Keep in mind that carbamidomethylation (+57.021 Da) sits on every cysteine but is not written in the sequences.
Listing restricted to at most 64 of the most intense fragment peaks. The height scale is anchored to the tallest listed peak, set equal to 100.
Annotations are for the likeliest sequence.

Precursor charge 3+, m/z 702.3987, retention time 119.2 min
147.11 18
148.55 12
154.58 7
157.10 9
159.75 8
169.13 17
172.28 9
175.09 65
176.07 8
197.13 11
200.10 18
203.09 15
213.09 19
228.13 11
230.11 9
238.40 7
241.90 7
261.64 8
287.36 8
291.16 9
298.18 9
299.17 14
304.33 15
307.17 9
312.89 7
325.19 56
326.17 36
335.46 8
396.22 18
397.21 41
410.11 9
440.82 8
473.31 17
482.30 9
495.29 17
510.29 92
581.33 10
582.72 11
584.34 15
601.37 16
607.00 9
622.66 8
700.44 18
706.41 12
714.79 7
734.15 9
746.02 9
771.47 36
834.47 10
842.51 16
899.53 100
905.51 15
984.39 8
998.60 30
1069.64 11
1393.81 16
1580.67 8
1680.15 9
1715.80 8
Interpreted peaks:
* 147.11 = y(1)
* 473.31 = y(4)
* 601.37 = y(5)
* 700.44 = y(6)
* 771.47 = y(7)
* 842.51 = y(8)
* 899.53 = y(9)
* 998.60 = y(10)
* 1069.64 = y(11)
* 1393.81 = y(14)
* 203.09 = b(2)
* 584.34 = y(5)-NH3
* 175.09 = a(2)
* 200.10 = GAA internal
* 228.13 = AVG internal
* 299.17 = VQA internal
* 325.19 = PVQ internal
* 326.17 = PDL internal
* 396.22 = PVQA internal
* 397.21 = PDLA internal
* 495.29 = PVQAV internal
* 510.29 = PDLAL internal
Interpretation: AMPDLALPVQAVGAAVQNLVK
Assignment confidence: secure, 99%
Other candidates: none found
Modifications: none | Calculated monoisotopic mass: 2104.1714 Da | Error: +1.3 ppm | Intensity explained: 65% | Cleavages seen: 11 of 20

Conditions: Digestion was done with trypsin. The measurements were made on Q Exactive.